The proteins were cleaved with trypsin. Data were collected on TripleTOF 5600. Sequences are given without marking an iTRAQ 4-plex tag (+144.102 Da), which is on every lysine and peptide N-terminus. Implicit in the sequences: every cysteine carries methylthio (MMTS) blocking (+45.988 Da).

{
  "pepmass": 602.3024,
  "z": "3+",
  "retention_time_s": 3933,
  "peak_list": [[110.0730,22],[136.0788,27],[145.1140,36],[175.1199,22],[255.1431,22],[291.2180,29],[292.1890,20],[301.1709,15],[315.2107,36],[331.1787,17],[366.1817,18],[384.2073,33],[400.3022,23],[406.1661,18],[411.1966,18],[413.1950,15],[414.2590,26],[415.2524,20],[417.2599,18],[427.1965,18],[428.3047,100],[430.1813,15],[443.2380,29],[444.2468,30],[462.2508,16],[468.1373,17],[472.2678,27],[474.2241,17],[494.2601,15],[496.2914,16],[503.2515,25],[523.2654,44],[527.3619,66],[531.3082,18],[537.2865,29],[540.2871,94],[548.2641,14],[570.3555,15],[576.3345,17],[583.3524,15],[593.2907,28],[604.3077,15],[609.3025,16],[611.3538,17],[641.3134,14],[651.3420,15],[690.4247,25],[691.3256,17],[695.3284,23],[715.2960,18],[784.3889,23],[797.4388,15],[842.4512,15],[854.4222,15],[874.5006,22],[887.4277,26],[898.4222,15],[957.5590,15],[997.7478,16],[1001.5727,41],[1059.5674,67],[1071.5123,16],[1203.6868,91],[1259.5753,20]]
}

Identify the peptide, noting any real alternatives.
- VALVYGQM(ox)NEPPGNR	0.99

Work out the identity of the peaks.
428.3047 b3 | 540.2871 y5 | 527.3619 b4 | 523.2654 y5-NH3 | 315.2107 b2 | 443.2380 y4 | 690.4247 b5 | 400.3022 a3 | 175.1199 y1

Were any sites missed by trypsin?
None.

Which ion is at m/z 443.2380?
The peak at m/z 443.2380 is assigned to y4, which represents the last 4 residues (PGNR), charge 1+.

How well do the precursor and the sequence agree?
Referenced to the computed m/z of 602.3093, the error is -11.4 ppm.

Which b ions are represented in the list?
b2, b3, b4 and b5.